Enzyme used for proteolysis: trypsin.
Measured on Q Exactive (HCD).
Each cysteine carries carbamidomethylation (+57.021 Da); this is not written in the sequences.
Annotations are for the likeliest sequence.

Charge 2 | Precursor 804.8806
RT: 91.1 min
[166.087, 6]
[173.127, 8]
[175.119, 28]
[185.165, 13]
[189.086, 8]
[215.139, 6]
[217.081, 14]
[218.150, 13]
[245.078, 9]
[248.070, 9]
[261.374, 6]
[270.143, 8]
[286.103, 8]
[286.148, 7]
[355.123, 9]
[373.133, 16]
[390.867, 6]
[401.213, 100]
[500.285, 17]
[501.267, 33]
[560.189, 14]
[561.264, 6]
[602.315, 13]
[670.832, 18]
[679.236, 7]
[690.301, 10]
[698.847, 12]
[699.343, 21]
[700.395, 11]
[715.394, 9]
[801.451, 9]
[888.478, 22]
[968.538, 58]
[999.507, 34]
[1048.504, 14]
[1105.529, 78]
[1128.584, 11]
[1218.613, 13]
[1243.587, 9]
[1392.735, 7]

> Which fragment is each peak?
y1 175.119
a2 189.086
b2 217.081
int CS 248.070
b3-H2O 286.103
y2-H2O 286.148
b4-H2O 373.133
y3 401.213
y4 500.285
y6 700.395
y7 801.451
y8 888.478
y9 1048.504
y10 1105.529
y11 1218.613

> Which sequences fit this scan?
DTSSLGCSTSLVPER
Chance of being right: 0.99

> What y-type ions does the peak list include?
y1, y3, y4, y6, y7, y8, y9, y10 and y11.

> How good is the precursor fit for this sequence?
m/z calculated: 804.8803. Resulting error: +0.3 ppm.

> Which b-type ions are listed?
b2.

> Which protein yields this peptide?
Uncharacterized protein aq_2134 (aq_2134, O67892), residues 94 to 108.